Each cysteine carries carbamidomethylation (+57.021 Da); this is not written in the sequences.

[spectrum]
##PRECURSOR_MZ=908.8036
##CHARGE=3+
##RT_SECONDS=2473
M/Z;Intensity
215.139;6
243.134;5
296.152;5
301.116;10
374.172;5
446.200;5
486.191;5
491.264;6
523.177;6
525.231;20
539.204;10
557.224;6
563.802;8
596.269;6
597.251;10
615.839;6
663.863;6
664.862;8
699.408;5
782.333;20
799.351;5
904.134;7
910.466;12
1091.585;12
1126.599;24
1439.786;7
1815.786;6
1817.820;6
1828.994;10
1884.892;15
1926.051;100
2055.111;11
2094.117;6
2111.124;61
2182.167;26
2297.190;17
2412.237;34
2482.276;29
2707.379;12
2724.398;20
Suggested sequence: EIANDAGQPEFLIVTPGVRPEWSAK
Confidence in the match: 0.90
Elemental formula: C123H190N32O38; Mass error: -1.1 ppm; Explained intensity: 73%; Protein match: Orotidine 5'-phosphate decarboxylase (pyrF, B8GXJ5); Precursor neutral mass: 2723.389 Da; Stretches of unproven order: E1-I2, A3-N4, G7-Q8, E10-L12, V14-T15, P16-E21, W22-K25
Peaks accounted for:
- 491.264: y4
- 1126.599: y10
- 563.802: y10^2+
- 663.863: y12^2+
- 1439.786: y13
- 1828.994: y16
- 1926.051: y17
- 2111.124: y19
- 2182.167: y20
- 1091.585: y20^2+
- 2297.190: y21
- 2482.276: y23
- 243.134: b2
- 799.351: b8
- 2094.117: y19-NH3
- 525.231: b5-H2O
- 596.269: b6-H2O
- 597.251: b6-NH3
- 782.333: b8-NH3
- 215.139: a2
- 2724.398: precursor
- 301.116: int. AND
- 374.172: int. PEF
- 699.408: int. PEFLIV

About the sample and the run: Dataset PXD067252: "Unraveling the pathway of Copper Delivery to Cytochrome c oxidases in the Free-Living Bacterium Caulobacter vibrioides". The biological material was derived from Caulobacter vibrioides NA1000. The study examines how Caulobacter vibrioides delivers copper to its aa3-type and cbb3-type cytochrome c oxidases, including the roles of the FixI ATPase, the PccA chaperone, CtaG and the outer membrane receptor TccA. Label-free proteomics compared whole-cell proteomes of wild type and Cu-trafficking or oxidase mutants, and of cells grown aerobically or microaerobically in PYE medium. Recorded for this sample: strain: NA1000; material: whole cells. Protein digestion was performed with trypsin. For these measurements the instrument was timsTOF Pro.